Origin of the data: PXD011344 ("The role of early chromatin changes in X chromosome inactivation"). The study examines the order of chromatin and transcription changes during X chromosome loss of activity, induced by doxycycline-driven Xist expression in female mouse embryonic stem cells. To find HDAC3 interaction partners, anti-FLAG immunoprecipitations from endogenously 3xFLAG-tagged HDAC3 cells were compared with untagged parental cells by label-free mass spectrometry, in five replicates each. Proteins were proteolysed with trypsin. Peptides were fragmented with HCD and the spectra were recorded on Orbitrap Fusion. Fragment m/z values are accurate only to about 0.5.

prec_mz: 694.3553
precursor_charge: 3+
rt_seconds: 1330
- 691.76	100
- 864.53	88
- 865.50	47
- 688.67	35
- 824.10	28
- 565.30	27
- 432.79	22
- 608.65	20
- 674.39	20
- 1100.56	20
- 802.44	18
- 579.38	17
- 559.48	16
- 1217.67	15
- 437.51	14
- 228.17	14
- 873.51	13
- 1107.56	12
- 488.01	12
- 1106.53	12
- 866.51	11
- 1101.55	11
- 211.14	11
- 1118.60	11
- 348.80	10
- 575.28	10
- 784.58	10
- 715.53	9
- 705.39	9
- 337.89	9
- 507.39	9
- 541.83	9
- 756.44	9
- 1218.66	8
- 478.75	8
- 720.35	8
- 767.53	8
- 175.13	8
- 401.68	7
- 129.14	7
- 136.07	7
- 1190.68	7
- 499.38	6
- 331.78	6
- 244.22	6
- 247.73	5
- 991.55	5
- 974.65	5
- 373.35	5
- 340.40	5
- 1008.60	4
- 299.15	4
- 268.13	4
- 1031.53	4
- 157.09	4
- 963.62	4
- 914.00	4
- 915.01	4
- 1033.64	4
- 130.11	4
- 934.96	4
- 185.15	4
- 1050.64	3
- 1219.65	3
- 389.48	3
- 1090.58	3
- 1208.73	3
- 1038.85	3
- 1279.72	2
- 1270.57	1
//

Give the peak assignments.
175.13 (y1 +R), 579.38 (y5), 767.53 (y7 +ST), 864.53 (y8 +P), 432.79 (y8²⁺), 963.62 (y9 +V), 1050.64 (y10 +S), 1107.56 (y11 +G), 1208.73 (y12 +T), 1279.72 (y13 +A), 373.35 (b3 +RTD), 575.28 (b5 +MA), 674.39 (b6 +V), 337.89 (b6²⁺), 802.44 (b7 +Q), 401.68 (b7²⁺), 873.51 (b8 +A), 437.51 (b8²⁺), 974.65 (b9 +T), 488.01 (b9²⁺), 1031.53 (b10 +G), 1118.60 (b11 +S), 1217.67 (b12 +V), 1033.64 (y10-NH3), 1190.68 (y12-H2O), 507.39 (b10-H2O²⁺), 1100.56 (b11-H2O), 129.14 (a1), 688.67 (p-H2O³⁺), 865.50 (y8 iso1), 1101.55 (b11-H2O iso1), 1218.66 (b12 iso1)

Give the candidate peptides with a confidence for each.
RTDMAVQATGSVPSTPVAHR
Reliability: confident, 99%

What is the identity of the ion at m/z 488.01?
The peak at m/z 488.01 is b9²⁺: the first 9 residues (RTDMAVQAT), charge 2+.

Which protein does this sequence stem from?
Nuclear distribution protein nudE homolog 1 (Nde1, Q9CZA6), residues 201 to 220.

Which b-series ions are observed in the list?
b3, b5, b6, b7, b8, b9, b10, b11 and b12.

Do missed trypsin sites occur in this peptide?
1 missed: after R1.